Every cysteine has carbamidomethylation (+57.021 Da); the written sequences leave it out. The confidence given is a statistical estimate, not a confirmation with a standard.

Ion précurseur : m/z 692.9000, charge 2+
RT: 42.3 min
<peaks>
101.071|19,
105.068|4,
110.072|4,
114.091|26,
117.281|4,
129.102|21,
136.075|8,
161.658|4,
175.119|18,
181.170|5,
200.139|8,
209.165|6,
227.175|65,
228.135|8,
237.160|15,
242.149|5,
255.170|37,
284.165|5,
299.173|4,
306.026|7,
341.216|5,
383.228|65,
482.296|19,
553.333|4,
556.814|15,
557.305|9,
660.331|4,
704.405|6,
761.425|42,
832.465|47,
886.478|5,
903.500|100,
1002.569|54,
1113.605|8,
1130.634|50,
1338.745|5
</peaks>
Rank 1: (+42.01)-VIQVAAGSSNLKR (highly likely, 85%)
Modifications: acetylation on the N-terminus | Chemical formula: C59H105N19O19 | Calculated monoisotopic mass: 1383.7834 Da | Matched intensity: 89% | Cleavages seen: 7 of 12 | Protein match: Aldehyde dehydrogenase, mitochondrial (ALDH2, P05091) | Position in protein: 269-281 | Observed mass: 1383.785 Da | Order taken from the database: V1-I2, S8-K12
What each peak is: 903.500 [y9]; 383.228 [b3]; 227.175 [a2]; 1002.569 [y10]; 1130.634 [y11]; 832.465 [y8]; 761.425 [y7]; 255.170 [b2]; 114.091 [a1]; 482.296 [b4]; 101.071 [immonium Q]; 175.119 [y1]; 237.160 [b2-H2O]; 556.814 [y11-H2O++]; 557.305 [y11-NH3++]; 200.139 [int. QV-CO]; 228.135 [int. QV]; 1113.605 [y11-NH3]; 704.405 [y6]; 886.478 [y9-NH3]; 341.216 [int. IQV]; 242.149 [int. IQ]; 299.173 [int. QVA]; 553.333 [b5]

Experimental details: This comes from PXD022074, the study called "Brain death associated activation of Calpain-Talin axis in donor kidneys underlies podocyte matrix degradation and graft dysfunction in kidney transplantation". The material is from Homo sapiens. Enzyme used for proteolysis: trypsin. Which instrument? Q Exactive HF.